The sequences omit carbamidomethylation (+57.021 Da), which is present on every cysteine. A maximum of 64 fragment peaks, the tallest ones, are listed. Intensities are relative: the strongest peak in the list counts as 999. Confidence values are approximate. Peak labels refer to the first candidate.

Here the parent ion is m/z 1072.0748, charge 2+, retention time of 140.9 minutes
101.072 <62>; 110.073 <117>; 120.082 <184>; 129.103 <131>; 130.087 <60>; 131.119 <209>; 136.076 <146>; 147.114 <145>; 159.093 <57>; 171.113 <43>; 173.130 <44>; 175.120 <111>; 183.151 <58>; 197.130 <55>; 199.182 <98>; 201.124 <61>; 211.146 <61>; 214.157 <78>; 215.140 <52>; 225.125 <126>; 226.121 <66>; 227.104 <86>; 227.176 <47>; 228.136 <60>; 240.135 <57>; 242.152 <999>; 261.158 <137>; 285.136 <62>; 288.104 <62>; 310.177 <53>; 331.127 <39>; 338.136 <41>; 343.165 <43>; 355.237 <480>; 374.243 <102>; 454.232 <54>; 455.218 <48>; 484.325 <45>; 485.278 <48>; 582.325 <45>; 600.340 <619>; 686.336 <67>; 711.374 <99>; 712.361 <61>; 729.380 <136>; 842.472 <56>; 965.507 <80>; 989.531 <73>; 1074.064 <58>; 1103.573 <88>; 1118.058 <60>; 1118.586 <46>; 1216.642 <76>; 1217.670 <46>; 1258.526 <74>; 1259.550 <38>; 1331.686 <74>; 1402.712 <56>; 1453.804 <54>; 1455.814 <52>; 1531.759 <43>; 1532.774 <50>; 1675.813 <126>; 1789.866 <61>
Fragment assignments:
Imm-Q	101.072
Imm-F	120.082
y1-H2O	129.103
y1-NH3	130.087
y1	147.114
int(IG)	171.113
int(LI-CO)	199.182
a2	214.157
b2-NH3	225.125
int(EP)	227.104
int(LI)	227.176
int(LN)	228.136
b2	242.152
y2	261.158
int(DLN)	343.165
b3	355.237
y3	374.243
int(PELN)	454.232
y4-H2O	485.278
y5-H2O	582.325
y5	600.340
y6-H2O	711.374
y6-NH3	712.361
y6	729.380
y7	842.472
y8	989.531
y9	1103.573
y10	1216.642
y11	1331.686
y12	1402.712
y13	1531.759
y13 isotope	1532.774
y15	1675.813
Peptide matches: {"LQLIGSEADLNFIEPELNK": 0.99}
Molecular formula: C96H155N23O32 | Error: +6.6 ppm | Explained intensity: 69% | Cleavages seen: 15 of 18 | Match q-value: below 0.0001 | Protein match: Uncharacterized protein (CAALFM_C502590CA, A0A1D8PNG7) | Precursor neutral mass: 2142.135 Da

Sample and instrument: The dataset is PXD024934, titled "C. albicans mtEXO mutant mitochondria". The sample material stems from Candida albicans. The sample: material: isolated mitochondria; extract: FASP trypsin digest. Proteolysis was carried out with trypsin. The instrument was LTQ Orbitrap Elite, and the fragmentation method was HCD.